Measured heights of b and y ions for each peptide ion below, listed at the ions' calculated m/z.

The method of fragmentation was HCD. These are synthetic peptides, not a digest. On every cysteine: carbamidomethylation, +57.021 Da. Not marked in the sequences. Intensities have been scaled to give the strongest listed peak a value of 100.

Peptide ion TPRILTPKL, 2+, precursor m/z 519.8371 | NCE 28
-----
{132.102, 5} "y1"
{199.108, 1} "b2"
{260.197, 7} "y2"
{291.192, 1} "b5 2+"
{341.716, 5} "b6 2+"
{355.209, 1} "b3"
{357.250, 29} "y3"
{390.242, 4} "b7 2+"
{454.290, 9} "b8 2+"
{458.297, 4} "y4"
{468.293, 3} "b4"
{469.313, 2} "y8 2+"
{581.377, 16} "b5"
{682.425, 100} "b6"
{907.572, 3} "b8"
-----

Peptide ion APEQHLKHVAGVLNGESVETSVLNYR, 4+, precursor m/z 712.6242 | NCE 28
-----
{169.097, 4} "b2"
{175.119, 8} "y1"
{298.140, 3} "b3"
{332.692, 2} "y5 2+"
{338.182, 12} "y2"
{376.208, 2} "y6 2+"
{423.235, 1} "b12 3+"
{426.198, 2} "b4"
{426.732, 5} "y7 2+"
{452.225, 45} "y3"
{491.254, 3} "y8 2+"
{498.944, 5} "b14 3+"
{517.951, 6} "b15 3+"
{520.785, 10} "b9 2+"
{540.788, 3} "y9 2+"
{556.304, 6} "b10 2+"
{560.965, 7} "b16 3+"
{565.309, 100} "y4"
{584.304, 33} "y10 2+"
{584.815, 4} "b11 2+"
{589.976, 13} "b17 3+"
{622.999, 2} "b18 3+"
{634.349, 21} "b12 2+"
{664.378, 46} "y5"
{666.013, 13} "b19 3+"
{676.341, 5} "b6"
{690.891, 23} "b13 2+"
{699.696, 4} "b20 3+"
{747.912, 26} "b14 2+"
{751.410, 58} "y6"
{776.423, 24} "b15 2+"
{804.436, 3} "b7"
{840.944, 52} "b16 2+"
{852.457, 74} "y7"
{884.460, 56} "b17 2+"
{933.995, 25} "b18 2+"
{981.500, 56} "y8"
{998.516, 18} "b19 2+"
{1040.564, 5} "b9"
{1080.568, 6} "y9"
{1092.556, 3} "b21 2+"
{1167.600, 5} "y10"
{1168.622, 5} "b11"
{1267.691, 3} "b12"
-----

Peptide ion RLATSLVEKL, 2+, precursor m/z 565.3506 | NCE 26
-----
{132.102, 2} "y1"
{260.197, 23} "y2"
{371.235, 9} "b7 2+"
{389.239, 12} "y3"
{442.277, 2} "b4"
{488.308, 2} "y4"
{499.803, 4} "b9 2+"
{529.309, 2} "b5"
{642.393, 21} "b6"
{741.462, 58} "b7"
{870.504, 100} "b8"
{973.593, 2} "y9"
{998.599, 4} "b9"
-----

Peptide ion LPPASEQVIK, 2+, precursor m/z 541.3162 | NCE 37
-----
{147.113, 18} "y1"
{211.144, 23} "b2"
{260.197, 11} "y2"
{308.197, 1} "b3"
{359.265, 4} "y3"
{436.248, 40} "y8 2+"
{484.774, 62} "y9 2+"
{487.324, 8} "y4"
{616.366, 4} "y5"
{703.398, 18} "y6"
{723.367, 1} "b7"
{774.436, 20} "y7"
{822.436, 7} "b8"
{871.488, 100} "y8"
{968.541, 5} "y9"
-----

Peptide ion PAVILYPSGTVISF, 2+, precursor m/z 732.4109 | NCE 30
-----
{166.086, 66} "y1"
{169.097, 22} "b2"
{253.118, 100} "y2"
{268.166, 62} "b3"
{366.202, 10} "y3"
{381.250, 50} "b4"
{494.334, 65} "b5"
{657.397, 90} "b6"
{807.425, 42} "y8"
{898.503, 5} "b9"
{970.488, 9} "y9"
{999.551, 26} "b10"
{1098.619, 22} "b11"
{1211.703, 7} "b12"
-----

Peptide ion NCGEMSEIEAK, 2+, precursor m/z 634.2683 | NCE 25
-----
{147.113, 7} "y1"
{218.150, 11} "y2"
{275.081, 53} "b2"
{332.102, 6} "b3"
{347.193, 10} "y3"
{460.277, 7} "y4"
{461.145, 13} "b4"
{577.247, 30} "y10 2+"
{589.319, 9} "y5"
{592.185, 2} "b5"
{676.351, 27} "y6"
{807.392, 29} "y7"
{921.344, 2} "b8"
{936.434, 14} "y8"
{993.456, 100} "y9"
-----

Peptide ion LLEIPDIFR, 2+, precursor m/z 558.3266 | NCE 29
-----
{175.119, 3} "y1"
{227.175, 49} "b2"
{322.187, 1} "y2"
{324.179, 10} "y5 2+"
{356.218, 55} "b3"
{380.721, 3} "y6 2+"
{435.271, 7} "y3"
{469.302, 7} "b4"
{501.785, 2} "y8 2+"
{550.298, 4} "y4"
{647.351, 100} "y5"
{760.435, 24} "y6"
{889.478, 71} "y7"
{1002.562, 7} "y8"
-----

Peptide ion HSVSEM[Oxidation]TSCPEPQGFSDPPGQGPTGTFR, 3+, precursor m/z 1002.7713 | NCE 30
-----
{175.119, 6} "y1"
{225.098, 6} "b2"
{322.187, 3} "y2"
{324.167, 6} "b3"
{480.257, 4} "y4"
{509.259, 11} "y10 2+"
{557.786, 98} "y11 2+"
{678.357, 3} "y6"
{687.277, 7} "b6"
{735.378, 19} "y7"
{788.324, 5} "b7"
{863.437, 6} "y8"
{873.416, 16} "y17 2+"
{875.356, 7} "b8"
{920.458, 9} "y9"
{1017.511, 17} "y10"
{1035.387, 19} "b9"
{1114.564, 100} "y11"
{1229.591, 6} "y12"
{1261.482, 34} "b11"
{1316.623, 8} "y13"
{1520.713, 6} "y15"
-----

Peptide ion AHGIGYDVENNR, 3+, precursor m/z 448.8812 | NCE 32
-----
{175.119, 13} "y1"
{209.103, 27} "b2"
{266.125, 22} "b3"
{289.162, 7} "y2"
{300.150, 1} "b6 2+"
{316.162, 2} "y5 2+"
{357.664, 2} "b7 2+"
{379.209, 12} "b4"
{403.205, 57} "y3"
{436.230, 20} "b5"
{532.247, 100} "y4"
{599.294, 18} "b6"
{631.316, 26} "y5"
{714.321, 46} "b7"
{746.343, 10} "y6"
{813.389, 5} "b8"
-----

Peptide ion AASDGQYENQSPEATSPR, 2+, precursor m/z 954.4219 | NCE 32
-----
{143.081, 7} "b2"
{175.119, 4} "y1"
{230.114, 3} "b3"
{272.172, 31} "y2"
{345.140, 7} "b4"
{359.204, 41} "y3"
{402.162, 3} "b5"
{460.251, 22} "y4"
{530.221, 13} "b6"
{531.289, 23} "y5"
{660.331, 3} "y6"
{693.284, 11} "b7"
{757.384, 100} "y7"
{782.355, 1} "y14 2+"
{822.326, 8} "b8"
{839.869, 1} "y15 2+"
{844.416, 74} "y8"
{883.385, 3} "y16 2+"
{918.903, 1} "y17 2+"
{936.369, 7} "b9"
{972.474, 25} "y9"
{1064.428, 8} "b10"
{1086.517, 50} "y10"
{1151.460, 6} "b11"
{1215.560, 44} "y11"
{1378.623, 38} "y12"
{1506.682, 1} "y13"
{1563.703, 3} "y14"
-----

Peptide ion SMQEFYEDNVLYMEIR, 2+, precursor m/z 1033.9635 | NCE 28
-----
{175.119, 19} "y1"
{219.080, 16} "b2"
{288.203, 34} "y2"
{347.138, 41} "b3"
{417.246, 41} "y3"
{476.181, 55} "b4"
{548.286, 62} "y4"
{623.249, 27} "b5"
{711.349, 93} "y5"
{786.313, 13} "b6"
{796.377, 1} "y12 2+"
{824.433, 90} "y6"
{915.355, 8} "b7"
{923.502, 19} "y7"
{924.927, 6} "y14 2+"
{1037.545, 36} "y8"
{1144.425, 4} "b9"
{1152.572, 64} "y9"
{1243.494, 15} "b10"
{1281.614, 95} "y10"
{1356.578, 4} "b11"
{1444.678, 100} "y11"
{1591.746, 37} "y12"
{1720.789, 11} "y13"
-----

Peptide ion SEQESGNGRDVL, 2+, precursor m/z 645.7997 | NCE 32
-----
{132.102, 10} "y1"
{217.082, 37} "b2"
{345.140, 22} "b3"
{409.212, 3} "y8 2+"
{474.183, 9} "b4"
{502.298, 3} "y4"
{537.762, 3} "y10 2+"
{559.320, 18} "y5"
{673.363, 13} "y6"
{730.384, 48} "y7"
{817.416, 100} "y8"
{946.459, 74} "y9"
{1060.429, 10} "b10"
{1074.517, 29} "y10"
-----

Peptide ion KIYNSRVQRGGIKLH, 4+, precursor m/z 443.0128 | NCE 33
-----
{156.077, 100} "y1"
{242.186, 2} "b2"
{269.161, 6} "y2"
{312.695, 1} "y6 2+"
{381.716, 1} "b6 2+"
{390.746, 1} "y7 2+"
{397.256, 1} "y3"
{405.250, 1} "b3"
{417.586, 1} "y11 3+"
{454.775, 1} "y8 2+"
{455.600, 2} "y12 3+"
{458.265, 1} "b12 3+"
{500.963, 1} "b13 3+"
{509.955, 48} "y13 3+"
{538.658, 1} "b14 3+"
{547.650, 62} "y14 3+"
{624.383, 1} "y6"
{625.876, 1} "y11 2+"
{630.352, 8} "b11 2+"
{682.897, 1} "y12 2+"
{686.894, 17} "b12 2+"
{750.942, 3} "b13 2+"
{764.429, 1} "y13 2+"
-----

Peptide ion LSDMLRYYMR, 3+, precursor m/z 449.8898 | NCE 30
-----
{175.119, 8} "y1"
{201.123, 4} "b2"
{451.239, 3} "y6 2+"
{469.223, 1} "y3"
{516.760, 28} "y7 2+"
{574.273, 34} "y8 2+"
{617.789, 100} "y9 2+"
{632.286, 3} "y4"
-----